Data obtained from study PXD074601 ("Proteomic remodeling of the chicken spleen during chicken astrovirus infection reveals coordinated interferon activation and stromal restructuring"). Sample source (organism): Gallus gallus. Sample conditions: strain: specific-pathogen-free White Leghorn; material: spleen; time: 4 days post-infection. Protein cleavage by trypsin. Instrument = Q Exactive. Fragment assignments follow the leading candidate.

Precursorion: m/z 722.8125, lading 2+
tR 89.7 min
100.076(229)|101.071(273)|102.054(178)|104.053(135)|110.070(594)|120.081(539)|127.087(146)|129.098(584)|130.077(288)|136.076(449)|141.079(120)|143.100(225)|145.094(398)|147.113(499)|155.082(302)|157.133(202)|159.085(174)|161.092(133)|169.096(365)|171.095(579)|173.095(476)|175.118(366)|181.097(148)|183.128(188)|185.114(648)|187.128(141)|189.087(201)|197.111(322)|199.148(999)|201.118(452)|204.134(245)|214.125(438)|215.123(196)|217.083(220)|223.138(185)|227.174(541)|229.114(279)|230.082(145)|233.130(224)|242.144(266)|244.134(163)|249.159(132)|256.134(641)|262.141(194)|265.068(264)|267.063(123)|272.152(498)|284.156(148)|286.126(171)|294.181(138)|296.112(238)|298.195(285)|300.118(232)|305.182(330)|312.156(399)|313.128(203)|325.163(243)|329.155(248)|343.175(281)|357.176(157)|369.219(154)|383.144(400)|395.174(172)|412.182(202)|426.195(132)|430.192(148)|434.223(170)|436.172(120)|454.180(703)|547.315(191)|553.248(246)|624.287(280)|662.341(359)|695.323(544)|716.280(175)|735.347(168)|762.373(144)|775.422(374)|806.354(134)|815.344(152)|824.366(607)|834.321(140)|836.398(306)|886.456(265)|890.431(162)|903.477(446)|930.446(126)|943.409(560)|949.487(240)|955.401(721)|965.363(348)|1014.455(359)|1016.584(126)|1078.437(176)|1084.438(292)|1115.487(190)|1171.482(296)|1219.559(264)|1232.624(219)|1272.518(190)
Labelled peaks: y1 +K (147.113), y2 +C(mmts) (296.112), y3 +S (383.144), y4 +A (454.180), y5 +V (553.248), y6 +A (624.287), y7 +A (695.323), y8 +E (824.366), y9 +M (955.401), y10 +E (1084.438), y11 +S (1171.482), y12 +T (1272.518), b2 +AT (173.095), y4-H2O (436.172), y8-H2O (806.354), b2-H2O (155.082), b3-H2O (256.134), imm. E (102.054), imm. M (104.053)
Interpretation: ATTSEMEAAVASC(mmts)K (confidence 99%)
Modifications: methylthio (MMTS) blocking on C13
Elemental formula: C56H97N15O23S3
Calculated monoisotopic mass: 1443.6044 Da
Matched intensity: 24%
Protein: Methylmalonate-semialdehyde/malonate-semialdehyde dehydrogenase [acylating], mitochondrial (ALDH6A1, A0A8V0XYN4)
Protein's organism: Gallus gallus
Neutral mass: 1443.610 Da
Stretches of unproven order: A1-T2
Further peaks fit a co-eluting peptide: VNDTIQIDLETGK, 2+, precursor 723.38. Ions: y2 (204.134), y3 (305.182), b4 (430.192), y4 (434.223), y6 (662.341), y7 (775.422), y8 (903.477)